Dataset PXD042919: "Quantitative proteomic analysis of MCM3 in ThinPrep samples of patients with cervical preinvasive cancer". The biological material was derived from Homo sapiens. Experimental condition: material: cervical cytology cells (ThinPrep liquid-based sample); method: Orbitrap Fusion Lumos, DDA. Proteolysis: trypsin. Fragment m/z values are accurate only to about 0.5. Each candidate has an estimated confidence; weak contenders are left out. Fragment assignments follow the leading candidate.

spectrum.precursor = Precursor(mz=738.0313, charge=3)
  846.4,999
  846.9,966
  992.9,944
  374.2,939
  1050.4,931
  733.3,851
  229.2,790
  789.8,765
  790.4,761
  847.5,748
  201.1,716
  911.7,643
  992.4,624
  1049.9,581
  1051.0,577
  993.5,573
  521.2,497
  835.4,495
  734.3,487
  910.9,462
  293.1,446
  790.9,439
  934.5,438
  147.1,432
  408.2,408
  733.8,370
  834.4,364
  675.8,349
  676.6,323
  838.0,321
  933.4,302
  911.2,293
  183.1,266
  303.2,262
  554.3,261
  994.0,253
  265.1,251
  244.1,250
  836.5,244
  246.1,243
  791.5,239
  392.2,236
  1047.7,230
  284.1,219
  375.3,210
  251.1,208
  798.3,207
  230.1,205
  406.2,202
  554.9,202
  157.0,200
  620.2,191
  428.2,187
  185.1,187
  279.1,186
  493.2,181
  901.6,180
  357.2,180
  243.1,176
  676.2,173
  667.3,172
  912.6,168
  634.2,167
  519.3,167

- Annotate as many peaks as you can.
  y1+ (147.1), a2+ (201.1), b2+ (229.2), y2+ (246.1), y3+ (303.2), y4-NH3+ (357.2), y4+ (374.2), y4+ 13C (375.3), b3+ (392.2), b4+ (521.2), y10++ (554.3), b5+ or y6-H2O+ (634.2), y12++ (675.8), y13++ (733.3), y14++ (789.8), y15++ (846.4), y16++ (910.9), y17++ (992.9), y18++ (1050.4)

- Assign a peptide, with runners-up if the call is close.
  1. IDYELIDQDARDLYDAGVK - 0.99

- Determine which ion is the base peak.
  The annotation at m/z 846.4 is y15++, which stands for the last 15 residues (LIDQDARDLYDAGVK), charge 2+.

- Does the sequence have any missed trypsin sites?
  1 altogether: after R11.